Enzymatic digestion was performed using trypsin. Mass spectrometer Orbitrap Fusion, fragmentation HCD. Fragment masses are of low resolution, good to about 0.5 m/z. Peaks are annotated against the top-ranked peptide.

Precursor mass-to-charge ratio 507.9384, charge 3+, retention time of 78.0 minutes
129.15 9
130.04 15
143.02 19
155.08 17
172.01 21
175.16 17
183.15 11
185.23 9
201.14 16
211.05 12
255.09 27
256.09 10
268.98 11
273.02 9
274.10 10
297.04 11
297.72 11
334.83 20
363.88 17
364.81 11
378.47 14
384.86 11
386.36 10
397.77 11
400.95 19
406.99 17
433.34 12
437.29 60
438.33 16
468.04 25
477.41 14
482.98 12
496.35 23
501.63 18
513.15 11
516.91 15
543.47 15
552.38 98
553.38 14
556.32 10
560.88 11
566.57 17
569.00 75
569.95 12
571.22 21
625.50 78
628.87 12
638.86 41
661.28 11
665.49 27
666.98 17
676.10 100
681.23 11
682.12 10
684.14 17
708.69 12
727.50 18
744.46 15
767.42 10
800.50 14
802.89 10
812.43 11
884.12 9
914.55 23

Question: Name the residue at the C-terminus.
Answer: Arginine [R].

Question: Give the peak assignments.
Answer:
175.16: y1
274.10: y2
437.29: y3
552.38: y4
665.49: y5
569.00: y9²⁺
625.50: y10²⁺
676.10: y11²⁺
172.01: b2
273.02: b3
386.36: b4
744.46: b7
543.47: b10²⁺
155.08: b2-NH3
438.33: y3 isotope
553.38: y4 isotope

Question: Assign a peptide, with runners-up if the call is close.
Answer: {"GNTLSRDLIDYVR": "99%"}

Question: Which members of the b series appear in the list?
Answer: b2, b3, b4, b7 and b10.

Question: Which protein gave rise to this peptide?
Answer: Nucleolar protein 16 (NOP16, Q9Y3C1), residues 108 to 120.

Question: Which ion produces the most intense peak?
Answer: The peak at m/z 676.10 belongs to y11²⁺, i.e. the last 11 residues (TLSRDLIDYVR), charge 2+.

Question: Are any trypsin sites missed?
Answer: 1; cleavage was missed after R6.